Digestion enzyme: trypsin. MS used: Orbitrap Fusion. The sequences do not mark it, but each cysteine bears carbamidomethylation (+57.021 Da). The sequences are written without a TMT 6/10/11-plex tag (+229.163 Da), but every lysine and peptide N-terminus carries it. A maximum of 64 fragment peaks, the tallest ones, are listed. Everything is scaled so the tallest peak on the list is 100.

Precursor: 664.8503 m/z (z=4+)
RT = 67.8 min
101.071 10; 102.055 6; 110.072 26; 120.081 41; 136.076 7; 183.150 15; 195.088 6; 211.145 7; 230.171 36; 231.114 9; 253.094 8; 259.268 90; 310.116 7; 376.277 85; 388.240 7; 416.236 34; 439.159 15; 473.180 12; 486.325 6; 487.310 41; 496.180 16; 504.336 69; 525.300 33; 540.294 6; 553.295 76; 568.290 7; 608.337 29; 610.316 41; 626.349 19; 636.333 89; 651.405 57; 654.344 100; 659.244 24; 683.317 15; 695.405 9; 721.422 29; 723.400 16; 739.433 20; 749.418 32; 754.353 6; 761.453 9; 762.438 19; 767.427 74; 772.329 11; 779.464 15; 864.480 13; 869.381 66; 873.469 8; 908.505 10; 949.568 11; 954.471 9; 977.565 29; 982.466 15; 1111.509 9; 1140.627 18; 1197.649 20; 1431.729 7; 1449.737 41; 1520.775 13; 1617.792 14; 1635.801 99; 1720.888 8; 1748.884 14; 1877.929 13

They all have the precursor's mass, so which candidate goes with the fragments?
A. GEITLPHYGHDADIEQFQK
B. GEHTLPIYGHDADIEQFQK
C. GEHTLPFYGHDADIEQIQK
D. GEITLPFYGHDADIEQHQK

It is B, GEHTLPIYGHDADIEQFQK.

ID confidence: 0.99
Annotation:
m/z 101.071: immonium Q
m/z 102.055: immonium E
m/z 110.072: immonium H
m/z 120.081: immonium F
m/z 136.076: immonium Y
m/z 183.150: internal-LP-CO
m/z 195.088: internal-GH
m/z 211.145: internal-LP
m/z 230.171: whole tag
m/z 253.094: internal-HD
m/z 310.116: internal-GHD
m/z 376.277: y1
m/z 388.240: a2
m/z 416.236: b2
m/z 439.159: internal-HDAD
m/z 473.180: internal-YGHD
m/z 486.325: y2-H2O
m/z 487.310: y2-NH3
m/z 504.336: y2
m/z 525.300: a3
m/z 553.295: b3
m/z 568.290: internal-PIYGH
m/z 626.349: a4
m/z 636.333: b4-H2O
m/z 651.405: y3
m/z 654.344: b4
m/z 683.317: internal-PIYGHD
m/z 739.433: a5
m/z 749.418: b5-H2O
m/z 761.453: y4-H2O
m/z 762.438: y4-NH3
m/z 767.427: b5
m/z 779.464: y4
m/z 864.480: b6
m/z 908.505: y5
m/z 949.568: a7
m/z 977.565: b7
m/z 1140.627: b8
m/z 1197.649: b9
m/z 1431.729: b11-H2O
m/z 1449.737: b11
m/z 1520.775: b12
m/z 1617.792: b13-H2O
m/z 1635.801: b13
m/z 1720.888: a14
m/z 1748.884: b14
m/z 1877.929: b15